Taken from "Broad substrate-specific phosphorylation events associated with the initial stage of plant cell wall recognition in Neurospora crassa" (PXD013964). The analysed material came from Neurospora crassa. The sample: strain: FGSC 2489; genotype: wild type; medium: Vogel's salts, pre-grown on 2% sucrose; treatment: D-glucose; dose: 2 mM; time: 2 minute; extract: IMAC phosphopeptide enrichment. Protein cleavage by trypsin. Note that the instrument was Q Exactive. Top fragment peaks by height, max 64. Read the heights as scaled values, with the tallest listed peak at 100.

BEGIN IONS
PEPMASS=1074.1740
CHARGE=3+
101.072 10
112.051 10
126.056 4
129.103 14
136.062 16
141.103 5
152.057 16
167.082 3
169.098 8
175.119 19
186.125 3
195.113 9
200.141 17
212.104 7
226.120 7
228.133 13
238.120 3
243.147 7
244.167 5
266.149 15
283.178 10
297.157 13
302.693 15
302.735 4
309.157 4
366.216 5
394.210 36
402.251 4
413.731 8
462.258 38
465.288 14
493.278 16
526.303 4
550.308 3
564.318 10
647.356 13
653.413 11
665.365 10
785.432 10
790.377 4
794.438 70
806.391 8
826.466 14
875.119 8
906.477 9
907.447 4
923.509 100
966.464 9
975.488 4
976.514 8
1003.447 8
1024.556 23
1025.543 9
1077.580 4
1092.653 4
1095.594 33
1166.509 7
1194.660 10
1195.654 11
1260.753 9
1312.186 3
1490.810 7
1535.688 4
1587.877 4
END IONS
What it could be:
  KNS(+79.97)TLS(+79.97)ITSNANNQPPAQVATPPAQQQVR (0.35)
  KNST(+79.97)LS(+79.97)ITSNANNQPPAQVATPPAQQQVR (0.20)
  KNS(+79.97)TLSITS(+79.97)NANNQPPAQVATPPAQQQVR (0.10)
  KNS(+79.97)TLSIT(+79.97)SNANNQPPAQVATPPAQQQVR (0.05)
Precursor neutral mass: 3219.500 Da
Peak annotations (best match):
101.07 → Q immonium
141.10 → PA-CO internal
169.10 → PA internal
175.12 → y1
195.11 → PP internal
200.14 → QV-CO internal
226.12 → b2-NH3
228.13 → QV internal
243.15 → b2
266.15 → PPA internal
297.16 → PAQ internal
394.21 → QPPA internal
402.25 → y3
413.73 → y7^2
462.26 → y8^2
493.28 → PPAQV internal
526.30 → b5-H3PO4
564.32 → PPAQVA internal
785.43 → y15-H2O^2
794.44 → y15^2
806.39 → b7-H3PO4
826.47 → y7
906.48 → y8-NH3
923.51 → y8
1024.56 → y9
1077.58 → y10-H2O
1095.59 → y10
1194.66 → y11
1195.65 → y11 iso1
1490.81 → y14
1535.69 → b14-H3PO4
1587.88 → y15